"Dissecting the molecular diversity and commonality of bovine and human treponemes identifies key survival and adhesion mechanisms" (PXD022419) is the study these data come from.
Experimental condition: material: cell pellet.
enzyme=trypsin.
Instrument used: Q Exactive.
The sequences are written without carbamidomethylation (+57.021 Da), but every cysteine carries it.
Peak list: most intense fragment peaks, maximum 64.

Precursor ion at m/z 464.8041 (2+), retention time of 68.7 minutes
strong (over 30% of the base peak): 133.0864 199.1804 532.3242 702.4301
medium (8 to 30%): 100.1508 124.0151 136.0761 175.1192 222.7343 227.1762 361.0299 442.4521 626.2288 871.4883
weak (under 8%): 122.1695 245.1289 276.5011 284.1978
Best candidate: LLGIPFIR, probable, 95%
PTMs: none
Elemental formula: C46H77N11O9
Mass error: +3.3 ppm
Share of listed intensity explained: 61%
From protein: Polysaccharide biosynthesis protein C-terminal domain-containing protein (HMPREF9195_00276, A0AA87NTB0)
Location: 406-413
Observed mass: 927.594 Da
Fragment matches: {"702.4301": "y6", "532.3242": "y4", "199.1804": "a2", "175.1192": "y1", "227.1762": "b2", "245.1289": "int PF", "284.1978": "b3"}